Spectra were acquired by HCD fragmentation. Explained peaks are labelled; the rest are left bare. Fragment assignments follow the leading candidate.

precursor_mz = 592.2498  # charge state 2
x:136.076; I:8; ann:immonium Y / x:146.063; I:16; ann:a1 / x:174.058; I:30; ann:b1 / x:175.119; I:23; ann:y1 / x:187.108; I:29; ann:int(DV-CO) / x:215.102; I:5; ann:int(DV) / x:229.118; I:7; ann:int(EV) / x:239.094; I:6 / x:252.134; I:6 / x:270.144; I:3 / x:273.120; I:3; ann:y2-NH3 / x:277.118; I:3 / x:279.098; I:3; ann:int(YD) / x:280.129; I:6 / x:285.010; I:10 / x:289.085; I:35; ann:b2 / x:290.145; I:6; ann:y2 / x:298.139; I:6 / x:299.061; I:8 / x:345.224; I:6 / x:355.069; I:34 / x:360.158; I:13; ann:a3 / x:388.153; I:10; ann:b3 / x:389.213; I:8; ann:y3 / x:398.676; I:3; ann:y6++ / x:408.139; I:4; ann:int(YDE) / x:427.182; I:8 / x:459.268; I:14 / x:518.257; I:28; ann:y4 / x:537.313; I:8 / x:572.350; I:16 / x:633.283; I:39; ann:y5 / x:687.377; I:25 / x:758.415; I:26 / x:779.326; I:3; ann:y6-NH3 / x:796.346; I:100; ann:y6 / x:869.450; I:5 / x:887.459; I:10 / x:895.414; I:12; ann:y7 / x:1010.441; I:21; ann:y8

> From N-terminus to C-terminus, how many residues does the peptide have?
9 residues long.

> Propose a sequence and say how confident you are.
(+42.01)-MDVYDEVDR
P(correct): 0.99

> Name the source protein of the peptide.
ARF GTPase-activating protein GIT1 (GIT1, Q9Y2X7), residues 281 to 289 (not unique: other genes encoding it, 1).

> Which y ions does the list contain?
y1, y2, y3, y4, y5, y6, y7 and y8.

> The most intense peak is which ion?
m/z 796.346 represents y6, namely the last 6 residues (YDEVDR), charge 1+.

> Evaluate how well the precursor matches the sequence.
The deviation from the calculated m/z of 592.2504 is -1.1 ppm.